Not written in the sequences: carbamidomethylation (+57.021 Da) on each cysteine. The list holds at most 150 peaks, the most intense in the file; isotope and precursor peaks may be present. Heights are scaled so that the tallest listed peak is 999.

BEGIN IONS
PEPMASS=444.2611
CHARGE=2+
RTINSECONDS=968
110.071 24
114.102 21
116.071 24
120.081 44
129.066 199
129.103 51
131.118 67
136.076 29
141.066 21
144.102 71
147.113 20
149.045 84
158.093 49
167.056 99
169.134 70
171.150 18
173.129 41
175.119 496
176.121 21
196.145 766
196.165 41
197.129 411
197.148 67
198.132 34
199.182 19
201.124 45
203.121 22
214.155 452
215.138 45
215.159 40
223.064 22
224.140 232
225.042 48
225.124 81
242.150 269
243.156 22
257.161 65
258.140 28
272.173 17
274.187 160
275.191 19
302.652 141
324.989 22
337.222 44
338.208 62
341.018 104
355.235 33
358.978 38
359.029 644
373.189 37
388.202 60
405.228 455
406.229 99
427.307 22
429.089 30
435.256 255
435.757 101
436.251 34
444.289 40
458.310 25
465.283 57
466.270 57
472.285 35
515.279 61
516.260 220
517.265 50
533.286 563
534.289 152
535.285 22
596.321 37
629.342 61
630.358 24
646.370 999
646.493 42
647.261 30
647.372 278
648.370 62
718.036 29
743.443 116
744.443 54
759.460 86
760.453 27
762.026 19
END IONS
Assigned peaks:
* 158.093 = y1-17
* 175.119 = y1
* 176.121 = y1 M+1
* 214.155 = a2
* 215.159 = a2 M+1
* 224.140 = b2-18
* 225.124 = b2-17
* 242.150 = b2
* 243.156 = b2 M+1
* 257.161 = y2-17
* 274.187 = y2
* 275.191 = y2 M+1
* 337.222 = b3-18
* 338.208 = b3-17
* 355.235 = b3
* 373.189 = int(LQM)
* 388.202 = y3-17
* 405.228 = y3
* 406.229 = y3 M+1
* 435.256 = precursor-18(2+)
* 435.757 = precursor-18(2+) M+1
* 465.283 = b4-18
* 466.270 = b4-17
* 515.279 = y4-18
* 516.260 = y4-17
* 517.265 = y4-17 M+1
* 533.286 = y4
* 534.289 = y4 M+1
* 596.321 = b5-18
* 629.342 = y5-17
* 646.370 = y5
* 647.372 = y5 M+1
* 648.370 = y5 M+2
* 759.460 = y6
Call: QILQMVR (almost certain, 99%)
Modifications: none | Error: +2.0 ppm | Species: Brachypodium distachyon | Precursor neutral mass: 886.508 Da | Order taken from the database: none

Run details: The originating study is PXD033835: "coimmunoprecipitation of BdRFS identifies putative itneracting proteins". Sample from Brachypodium distachyon. Sample conditions: material: leaf; health: healthy; extract: co-immunoprecipitation eluate, in-gel trypsin digest. Protease for the digest: trypsin. Which instrument and fragmentation? Q Exactive HF and HCD.